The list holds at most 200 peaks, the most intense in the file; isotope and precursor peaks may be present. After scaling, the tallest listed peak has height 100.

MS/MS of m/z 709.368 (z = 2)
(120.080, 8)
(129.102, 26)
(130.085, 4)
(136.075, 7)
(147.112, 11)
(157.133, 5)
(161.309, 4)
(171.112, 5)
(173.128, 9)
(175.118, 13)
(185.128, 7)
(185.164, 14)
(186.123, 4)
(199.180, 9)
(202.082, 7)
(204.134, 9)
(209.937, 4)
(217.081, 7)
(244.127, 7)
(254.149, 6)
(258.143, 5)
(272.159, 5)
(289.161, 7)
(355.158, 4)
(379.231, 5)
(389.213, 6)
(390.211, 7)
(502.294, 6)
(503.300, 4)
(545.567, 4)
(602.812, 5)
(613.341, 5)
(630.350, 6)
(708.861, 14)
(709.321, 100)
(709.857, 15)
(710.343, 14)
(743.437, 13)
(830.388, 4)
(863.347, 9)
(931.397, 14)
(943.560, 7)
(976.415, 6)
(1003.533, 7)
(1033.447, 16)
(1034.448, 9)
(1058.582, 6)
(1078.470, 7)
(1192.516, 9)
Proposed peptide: SNGTDTVLQLNQK
Probability correct: 99%
Close rivals: none
Mods: none
Formula: C58H100N18O23
Monoisotopic mass: 1416.7209 Da
Matched intensity: 21%
Assigned peaks: y1-H2O = 129.102, y1-NH3 = 130.085, y1 = 147.112, b2 = 202.082, y2-NH3 = 258.143, y3 = 389.213, y4 = 502.294, y4 isotope = 503.300, y5 = 630.350, y6 = 743.437, y8 = 943.560, y9 = 1058.582

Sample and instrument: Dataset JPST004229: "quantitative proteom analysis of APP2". The sample is from Arabidopsis thaliana. Proteins were proteolysed with trypsin. MS instrument: Orbitrap Exploris 480 | fragmentation: HCD.